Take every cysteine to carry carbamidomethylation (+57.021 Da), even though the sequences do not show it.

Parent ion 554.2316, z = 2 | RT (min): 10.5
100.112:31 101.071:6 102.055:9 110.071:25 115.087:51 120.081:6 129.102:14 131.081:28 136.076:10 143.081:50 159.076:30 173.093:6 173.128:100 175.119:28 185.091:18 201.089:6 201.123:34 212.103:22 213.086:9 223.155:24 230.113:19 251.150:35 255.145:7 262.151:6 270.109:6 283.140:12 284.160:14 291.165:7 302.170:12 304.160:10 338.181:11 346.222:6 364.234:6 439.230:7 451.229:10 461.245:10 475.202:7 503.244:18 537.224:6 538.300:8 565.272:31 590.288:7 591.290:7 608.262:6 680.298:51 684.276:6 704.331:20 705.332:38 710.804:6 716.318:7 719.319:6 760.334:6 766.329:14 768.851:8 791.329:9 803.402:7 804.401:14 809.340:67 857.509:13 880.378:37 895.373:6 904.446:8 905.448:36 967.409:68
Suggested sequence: DPEGTAACMR 90%
Mods: only the fixed ones | Formula: C42H70N14O17S2 | Matched intensity: 8% | Backbone bonds with an ion: 5 of 9 | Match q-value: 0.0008 | Neutral mass: 1106.449 Da | Order not shown by the fragments: D1-P2, G4-T5, A7-M9
Fragment ions:
y1: 175.119
y4: 537.224
y5: 608.262
y7: 766.329
y8: 895.373
b2: 213.086
a2: 185.091
imm E: 102.055

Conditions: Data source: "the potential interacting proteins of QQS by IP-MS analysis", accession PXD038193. The origin of the sample is Arabidopsis thaliana. The sample: material: anthers; time: flower stage 12-15; genotype: QQS overexpression (35S:QQS-GFP); extract: anti-GFP immunoprecipitation. The enzyme used for digestion was trypsin. The instrument was LTQ, and the fragmentation method was HCD.